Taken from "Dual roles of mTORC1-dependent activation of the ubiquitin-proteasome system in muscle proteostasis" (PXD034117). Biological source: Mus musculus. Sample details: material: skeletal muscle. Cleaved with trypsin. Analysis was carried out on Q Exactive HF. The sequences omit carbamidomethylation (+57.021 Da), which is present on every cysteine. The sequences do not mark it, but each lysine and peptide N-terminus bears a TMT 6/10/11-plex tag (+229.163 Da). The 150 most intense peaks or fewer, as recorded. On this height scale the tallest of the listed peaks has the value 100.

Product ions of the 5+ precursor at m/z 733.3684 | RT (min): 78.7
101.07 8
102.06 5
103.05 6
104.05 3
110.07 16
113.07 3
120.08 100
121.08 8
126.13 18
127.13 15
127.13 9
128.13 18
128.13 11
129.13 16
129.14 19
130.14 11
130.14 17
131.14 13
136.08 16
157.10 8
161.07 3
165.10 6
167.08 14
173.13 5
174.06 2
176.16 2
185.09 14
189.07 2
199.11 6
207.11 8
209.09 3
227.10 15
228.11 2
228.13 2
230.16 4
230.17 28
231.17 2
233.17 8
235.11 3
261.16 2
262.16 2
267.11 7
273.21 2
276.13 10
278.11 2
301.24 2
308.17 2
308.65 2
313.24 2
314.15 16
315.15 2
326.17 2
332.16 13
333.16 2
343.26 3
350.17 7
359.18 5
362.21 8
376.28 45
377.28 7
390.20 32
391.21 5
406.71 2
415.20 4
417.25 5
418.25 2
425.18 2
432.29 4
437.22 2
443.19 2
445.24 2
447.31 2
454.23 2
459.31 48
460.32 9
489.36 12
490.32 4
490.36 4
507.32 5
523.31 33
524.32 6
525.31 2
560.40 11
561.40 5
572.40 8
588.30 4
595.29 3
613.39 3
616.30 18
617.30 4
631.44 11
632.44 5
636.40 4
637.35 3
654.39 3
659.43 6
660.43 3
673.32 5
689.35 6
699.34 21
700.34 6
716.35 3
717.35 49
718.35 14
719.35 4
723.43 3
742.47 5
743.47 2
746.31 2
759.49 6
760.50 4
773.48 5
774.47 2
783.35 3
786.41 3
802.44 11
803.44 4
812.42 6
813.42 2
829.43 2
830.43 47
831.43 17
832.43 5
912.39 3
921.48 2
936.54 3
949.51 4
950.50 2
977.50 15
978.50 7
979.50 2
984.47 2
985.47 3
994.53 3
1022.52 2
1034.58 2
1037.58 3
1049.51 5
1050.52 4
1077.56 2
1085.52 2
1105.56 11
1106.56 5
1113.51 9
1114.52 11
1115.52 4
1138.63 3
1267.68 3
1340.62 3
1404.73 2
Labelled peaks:
| m/z | ion |
|---|---|
| 376.28 | y(1) |
| 523.31 | y(2) |
| 262.16 | y(2)^2 |
| 636.40 | y(3) |
| 723.43 | y(4) |
| 390.20 | b(1) |
| 616.30 | b(3) |
| 717.35 | b(4) |
| 830.43 | b(5) |
| 977.50 | b(6) |
| 1105.56 | b(7) |
| 459.31 | y(2)-CH4SO |
| 230.16 | y(2)-CH4SO^2 |
| 572.40 | y(3)-CH4SO |
| 659.43 | y(4)-CH4SO |
| 773.48 | y(5)-CH4SO |
| 936.54 | y(6)-CH4SO |
| 1037.58 | y(7)-CH4SO |
| 1138.63 | y(8)-CH4SO |
| 1267.68 | y(9)-CH4SO |
| 1404.73 | y(10)-CH4SO |
| 699.34 | b(4)-H2O |
| 812.42 | b(5)-H2O |
| 362.21 | a(1) |
| 588.30 | a(3) |
| 689.35 | a(4) |
| 802.44 | a(5) |
| 949.51 | a(6) |
| 1077.56 | a(7) |
| 157.10 | internal-PS-CO |
| 161.07 | internal-GM-CO |
| 167.08 | internal-PS-H2O |
| 185.09 | internal-PS |
| 189.07 | internal-GM |
| 199.11 | internal-PE-CO |
| 207.11 | internal-SF-CO |
| 209.09 | internal-PE-H2O |
| 227.10 | internal-PE |
| 233.17 | internal-LF-CO |
| 235.11 | internal-SF |
| 261.16 | internal-LF |
| 267.11 | internal-HE |
| 276.13 | internal-FQ |
| 278.11 | internal-YN |
| 308.17 | internal-GIH |
| 314.15 | internal-PSF-H2O |
| 332.16 | internal-PSF |
| 437.22 | internal-GIHE |
| 445.24 | internal-PSFI |
| 101.07 | Q immonium |
| 102.06 | E immonium |
| 104.05 | M immonium |
| 110.07 | H immonium |
| 120.08 | F immonium |
| 136.08 | Y immonium |
| 230.17 | intact tag |
| 126.13 | reporter ion |
| 127.13 | reporter ion |
| 127.13 | reporter ion |
| 128.13 | reporter ion |
| 128.13 | reporter ion |
| 129.13 | reporter ion |
| 129.14 | reporter ion |
| 130.14 | reporter ion |
| 130.14 | reporter ion |
| 131.14 | reporter ion |
| 121.08 | F immonium 13C |
| 228.11 | internal-PE 13C |
| 231.17 | intact tag 13C |
| 315.15 | internal-PSF-H2O 13C |
| 333.16 | internal-PSF 13C |
| 377.28 | y(1) 13C |
| 391.21 | b(1) 13C |
| 460.32 | y(2)-CH4SO 13C |
| 524.32 | y(2) 13C |
| 525.31 | y(2) 13C2 |
| 617.30 | b(3) 13C |
| 660.43 | y(4)-CH4SO 13C |
| 700.34 | b(4)-H2O 13C |
| 718.35 | b(4) 13C |
| 719.35 | b(4) 13C2 |
| 774.47 | y(5)-CH4SO 13C |
| 803.44 | a(5) 13C |
| 813.42 | b(5)-H2O 13C |
| 831.43 | b(5) 13C |
| 832.43 | b(5) 13C2 |
| 950.50 | a(6) 13C |
| 978.50 | b(6) 13C |
| 979.50 | b(6) 13C2 |
| 1106.56 | b(7) 13C |
Best candidate: CPETLFQPSFIGMESAGIHETTYNSIM(ox)K
Estimated confidence: 0.90
Modified residues: oxidation on M27
Formula: C156[13C]8H254N36[15N]2O50S3
Error: +5.0 ppm
Neutral mass: 3661.806 Da
Order taken from the database: P2-E3, P8-N24